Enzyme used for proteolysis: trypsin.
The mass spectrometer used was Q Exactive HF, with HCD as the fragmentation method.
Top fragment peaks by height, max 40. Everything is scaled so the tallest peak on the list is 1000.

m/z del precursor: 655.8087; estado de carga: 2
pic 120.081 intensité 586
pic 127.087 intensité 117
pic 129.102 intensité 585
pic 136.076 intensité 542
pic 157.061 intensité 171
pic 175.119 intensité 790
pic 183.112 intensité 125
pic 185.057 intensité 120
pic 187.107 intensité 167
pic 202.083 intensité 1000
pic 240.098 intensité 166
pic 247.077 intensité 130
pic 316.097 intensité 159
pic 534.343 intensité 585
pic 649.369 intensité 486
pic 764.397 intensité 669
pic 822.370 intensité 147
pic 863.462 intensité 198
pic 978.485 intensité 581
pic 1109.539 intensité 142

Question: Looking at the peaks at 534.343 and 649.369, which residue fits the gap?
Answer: Difference 115.026, in line with aspartate (D) (residue mass 115.027).

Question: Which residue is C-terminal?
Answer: R, that is, arginine.

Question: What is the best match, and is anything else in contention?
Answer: SNMDVDDVFLR
Probability correct: 99%
Other possibilities: none close

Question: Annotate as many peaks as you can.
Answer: 202.08 is b2+, 175.12 is y1+, 764.40 is y6+, 120.08 is imm F, 534.34 is y4+, 978.49 is y8+, 649.37 is y5+, 863.46 is y7+, 316.10 is b3-NH3+, 1109.54 is y9+, 247.08 is internal MD, 185.06 is b2-NH3+

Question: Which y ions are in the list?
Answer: y1, y4, y5, y6, y7, y8 and y9.